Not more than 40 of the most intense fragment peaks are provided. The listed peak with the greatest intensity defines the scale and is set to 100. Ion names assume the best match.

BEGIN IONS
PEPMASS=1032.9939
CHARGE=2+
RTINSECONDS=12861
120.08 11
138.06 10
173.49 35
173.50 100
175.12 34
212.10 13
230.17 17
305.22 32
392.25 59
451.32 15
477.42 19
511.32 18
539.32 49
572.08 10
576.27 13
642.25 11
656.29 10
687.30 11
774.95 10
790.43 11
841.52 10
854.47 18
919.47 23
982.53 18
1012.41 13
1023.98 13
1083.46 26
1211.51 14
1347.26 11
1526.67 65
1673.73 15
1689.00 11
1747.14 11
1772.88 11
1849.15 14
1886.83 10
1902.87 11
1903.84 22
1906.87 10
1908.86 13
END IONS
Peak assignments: {"175.12": "y1+", "576.27": "y5+", "1012.41": "y8+", "1083.46": "y9+", "1211.51": "y10+", "1526.67": "y13+", "1673.73": "y14+", "392.25": "b1+", "539.32": "b2+", "854.47": "b5+", "982.53": "b6+", "687.30": "y6-H2O+", "511.32": "a2+", "120.08": "F immonium", "305.22": "intact tag"}
Assignment: (+304.21)-SFPAFQAFC(+57.02)ETQGDR, 0.99
Molecular formula: C85[13C]7H134N22[15N]2O28S; Precursor error: +1.8 ppm; Share of listed intensity explained: 48%; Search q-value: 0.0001

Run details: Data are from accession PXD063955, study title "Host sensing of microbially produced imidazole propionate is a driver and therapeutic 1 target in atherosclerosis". The biological material was derived from Mus musculus. Cells lysed in 2% SDS/TCEP buffer with protease and phosphatase inhibitors, boiled, clarified; protein digested and analysed by LC-MS/MS on an Orbitrap Fusion, likely isobaric-labelled multiplexes with peptide fractions. Digestion: trypsin. Spectra were recorded on Orbitrap Fusion using HCD fragmentation.